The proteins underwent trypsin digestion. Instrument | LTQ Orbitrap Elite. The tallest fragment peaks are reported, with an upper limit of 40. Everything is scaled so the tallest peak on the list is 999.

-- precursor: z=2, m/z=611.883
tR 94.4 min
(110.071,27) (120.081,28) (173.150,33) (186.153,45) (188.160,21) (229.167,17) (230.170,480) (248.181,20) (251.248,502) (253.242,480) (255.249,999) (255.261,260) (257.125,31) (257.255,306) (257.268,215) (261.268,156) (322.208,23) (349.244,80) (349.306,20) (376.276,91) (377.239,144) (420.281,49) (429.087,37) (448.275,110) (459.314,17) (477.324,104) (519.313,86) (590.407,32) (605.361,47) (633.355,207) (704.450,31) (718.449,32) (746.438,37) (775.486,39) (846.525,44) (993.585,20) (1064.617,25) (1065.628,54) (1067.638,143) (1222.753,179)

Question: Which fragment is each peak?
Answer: 376.276 is y1, 477.324 is y2, 590.407 is y3, 704.450 is y4, 775.486 is y5, 846.525 is y6, 377.239 is b1, 448.275 is b2, 519.313 is b3, 633.355 is b4, 746.438 is b5, 459.314 is y2-H2O, 349.244 is a1, 420.281 is a2, 605.361 is a4, 718.449 is a5, 1222.753 is prec, 257.125 is internal AAN, 120.081 is imm(F), 230.170 is whole tag

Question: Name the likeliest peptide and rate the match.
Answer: [TMT6plex]-FAANITK[TMT6plex], 0.99

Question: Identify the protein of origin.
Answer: Aspartate--tRNA ligase, cytoplasmic (A0A3Q2CH56), residues 134 to 140.

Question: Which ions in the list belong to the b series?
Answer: b1, b2, b3, b4 and b5.

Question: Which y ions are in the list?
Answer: y1, y2, y3, y4, y5 and y6.